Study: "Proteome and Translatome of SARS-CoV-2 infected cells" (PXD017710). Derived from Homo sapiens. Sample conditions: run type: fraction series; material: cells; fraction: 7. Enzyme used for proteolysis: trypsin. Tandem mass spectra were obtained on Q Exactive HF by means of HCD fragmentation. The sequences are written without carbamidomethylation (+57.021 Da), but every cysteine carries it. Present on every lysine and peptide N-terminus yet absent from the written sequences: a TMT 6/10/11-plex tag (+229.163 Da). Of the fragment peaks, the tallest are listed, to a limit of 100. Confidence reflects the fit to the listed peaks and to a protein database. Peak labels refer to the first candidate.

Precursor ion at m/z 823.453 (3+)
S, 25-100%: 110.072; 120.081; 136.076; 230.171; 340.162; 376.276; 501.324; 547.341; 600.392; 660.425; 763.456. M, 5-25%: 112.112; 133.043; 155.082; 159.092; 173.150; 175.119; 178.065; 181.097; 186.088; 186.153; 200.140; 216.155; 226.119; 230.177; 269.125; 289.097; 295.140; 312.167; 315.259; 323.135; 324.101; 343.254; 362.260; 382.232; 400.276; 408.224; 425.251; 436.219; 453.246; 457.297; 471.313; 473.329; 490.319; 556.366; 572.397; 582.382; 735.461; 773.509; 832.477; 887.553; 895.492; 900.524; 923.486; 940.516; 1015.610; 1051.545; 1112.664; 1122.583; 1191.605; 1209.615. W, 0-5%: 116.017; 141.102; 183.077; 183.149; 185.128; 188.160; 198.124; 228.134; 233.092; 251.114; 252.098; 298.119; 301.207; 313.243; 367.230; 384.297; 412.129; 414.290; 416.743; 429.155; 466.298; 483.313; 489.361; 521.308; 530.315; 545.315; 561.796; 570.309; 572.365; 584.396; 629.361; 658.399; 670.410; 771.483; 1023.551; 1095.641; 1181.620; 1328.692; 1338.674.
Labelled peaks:
230.17	intact tag
600.39	b4
547.34	y3
660.43	y4
120.08	immonium F
763.46	b5
136.08	immonium Y
376.28	y1
501.32	b3
340.16	int(PGAN)
155.08	int(PG)
226.12	int(PGA)
133.04	immonium C(cam)
1112.66	y9
923.49	b6
453.25	int(PGANI)
1191.61	b9-18
1051.55	b7
490.32	y2
289.10	int(CQ)
343.25	b1
1122.58	b8
895.49	a6
572.40	a4
735.46	a5
315.26	a1
1209.62	b9
473.33	a3
773.51	y5
200.14	int(NI-28)
887.55	y6
400.28	b2
1015.61	y8
582.38	b4-18
324.10	int(YC)
186.09	int(AN)
228.13	int(NI)
1181.62	a9
483.31	b3-18
1023.55	a7
1095.64	y9-17
1338.67	b10-18
530.32	y3-17
Shortlist:
1. LGTVYCQASFPGANIIGNK	99%
Elemental formula: C105[13C]8H180N26[15N]2O31S
Protein: Glucocorticoid receptor (NR3C1, P04150)
Protein positions: 297-315
Observed mass: 2467.337 Da
Order taken from the database: G12-A13